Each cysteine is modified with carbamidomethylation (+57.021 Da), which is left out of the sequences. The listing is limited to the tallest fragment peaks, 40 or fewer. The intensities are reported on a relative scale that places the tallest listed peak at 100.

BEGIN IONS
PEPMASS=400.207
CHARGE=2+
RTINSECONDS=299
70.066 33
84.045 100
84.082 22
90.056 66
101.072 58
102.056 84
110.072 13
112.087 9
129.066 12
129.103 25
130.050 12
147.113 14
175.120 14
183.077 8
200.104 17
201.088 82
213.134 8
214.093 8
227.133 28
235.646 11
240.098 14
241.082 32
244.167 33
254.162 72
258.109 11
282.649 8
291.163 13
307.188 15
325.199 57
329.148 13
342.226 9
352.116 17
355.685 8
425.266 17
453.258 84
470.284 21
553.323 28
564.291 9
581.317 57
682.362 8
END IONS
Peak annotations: 90.056 is y1; 254.162 is b2; 325.199 is b3; 453.258 is b4; 227.133 is b4^2; 581.317 is b5; 291.163 is b5^2; 355.685 is b6^2; 201.088 is y2-18; 329.148 is y3-18; 307.188 is b3-18; 564.291 is b5-17; 282.649 is b5-17^2; 425.266 is a4; 553.323 is a5; 200.104 is internal AQ; 240.098 is internal QE-18; 258.109 is internal QE; 70.066 is imm P; 84.045 is imm E-18; 101.072 is imm Q; 102.056 is imm E; 112.087 is imm R-17
Best match: RPAQQEA - secure, 98%
PTMs: none
Formula: C32H54N12O12
Explained intensity: 77%
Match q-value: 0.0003
From protein: Calcium-binding protein 39 (CAB39, Q9Y376)
Residues: 335-341
Residues the ladder does not order: R1-P2

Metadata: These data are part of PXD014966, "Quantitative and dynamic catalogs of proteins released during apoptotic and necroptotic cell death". The sample under study is from Homo sapiens. The digestion used trypsin. The peptide ions were fragmented by HCD.